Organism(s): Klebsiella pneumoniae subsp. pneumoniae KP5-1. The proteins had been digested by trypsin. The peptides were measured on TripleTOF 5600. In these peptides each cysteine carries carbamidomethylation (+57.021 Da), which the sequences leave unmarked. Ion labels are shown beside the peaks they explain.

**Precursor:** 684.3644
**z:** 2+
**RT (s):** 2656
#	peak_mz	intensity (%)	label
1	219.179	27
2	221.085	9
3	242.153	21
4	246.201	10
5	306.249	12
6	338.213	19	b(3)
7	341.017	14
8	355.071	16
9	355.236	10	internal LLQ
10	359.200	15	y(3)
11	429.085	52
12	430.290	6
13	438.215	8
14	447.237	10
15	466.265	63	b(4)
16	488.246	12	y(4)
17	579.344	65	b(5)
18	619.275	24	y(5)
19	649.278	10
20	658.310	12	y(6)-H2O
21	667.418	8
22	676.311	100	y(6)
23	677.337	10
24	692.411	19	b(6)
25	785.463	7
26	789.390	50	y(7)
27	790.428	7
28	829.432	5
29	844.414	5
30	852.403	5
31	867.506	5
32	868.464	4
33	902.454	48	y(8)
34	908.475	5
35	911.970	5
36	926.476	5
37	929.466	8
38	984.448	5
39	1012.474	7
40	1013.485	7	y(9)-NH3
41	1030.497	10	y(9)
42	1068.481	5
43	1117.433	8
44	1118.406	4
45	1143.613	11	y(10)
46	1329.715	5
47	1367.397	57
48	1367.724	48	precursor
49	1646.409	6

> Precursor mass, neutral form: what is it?
1366.714 Da. Working: subtract the proton mass 1.00728 from the m/z, then multiply by 2.

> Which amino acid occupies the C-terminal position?
Arginine (R)

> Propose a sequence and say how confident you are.
1. (pyro)-QLLQLLGMESPR (0.99)

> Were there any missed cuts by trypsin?
None.

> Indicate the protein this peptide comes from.
Arsenate reductase (yfgD, A0ABD7NNQ5), residues 47 to 58 (not unique: other genes encoding it, 2).

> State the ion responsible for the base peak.
Identity of m/z 676.311: y(6) - the last 6 residues (GMESPR), charge 1+.